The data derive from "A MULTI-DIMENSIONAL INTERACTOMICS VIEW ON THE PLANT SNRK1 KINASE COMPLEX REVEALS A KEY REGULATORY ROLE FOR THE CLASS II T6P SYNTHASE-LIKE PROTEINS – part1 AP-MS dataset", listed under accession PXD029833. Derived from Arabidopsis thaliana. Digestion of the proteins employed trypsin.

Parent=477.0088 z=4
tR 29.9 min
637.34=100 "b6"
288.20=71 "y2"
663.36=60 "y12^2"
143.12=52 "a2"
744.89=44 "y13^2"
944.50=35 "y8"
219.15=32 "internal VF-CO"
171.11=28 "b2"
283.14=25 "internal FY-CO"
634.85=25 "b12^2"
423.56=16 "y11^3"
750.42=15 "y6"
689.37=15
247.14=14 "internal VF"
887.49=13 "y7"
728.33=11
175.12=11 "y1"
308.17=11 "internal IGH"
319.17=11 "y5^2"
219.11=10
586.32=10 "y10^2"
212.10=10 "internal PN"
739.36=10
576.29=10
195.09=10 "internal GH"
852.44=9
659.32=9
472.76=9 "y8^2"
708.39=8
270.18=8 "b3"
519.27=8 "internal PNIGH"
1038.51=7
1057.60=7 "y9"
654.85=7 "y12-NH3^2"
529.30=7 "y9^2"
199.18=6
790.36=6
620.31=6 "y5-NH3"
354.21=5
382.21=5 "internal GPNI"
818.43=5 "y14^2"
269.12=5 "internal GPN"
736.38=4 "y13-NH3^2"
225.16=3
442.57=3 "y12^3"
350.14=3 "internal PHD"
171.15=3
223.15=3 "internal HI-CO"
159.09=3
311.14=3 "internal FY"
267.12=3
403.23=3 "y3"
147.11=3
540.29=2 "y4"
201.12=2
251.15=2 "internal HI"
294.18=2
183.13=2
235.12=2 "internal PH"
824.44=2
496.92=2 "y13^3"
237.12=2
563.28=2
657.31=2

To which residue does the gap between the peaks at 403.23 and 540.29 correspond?
The separation is 137.06, consistent with histidine (H) at residue mass 137.06.

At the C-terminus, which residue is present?
That is arginine (R).

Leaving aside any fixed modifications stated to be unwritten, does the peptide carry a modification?
No modification to report.

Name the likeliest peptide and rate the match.
AVVFYGPNIGHIPHDIR
P(correct): 99%

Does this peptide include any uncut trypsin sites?
It has none.

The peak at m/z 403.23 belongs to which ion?
Identity of m/z 403.23: y3 - the last 3 residues (DIR), charge 1+.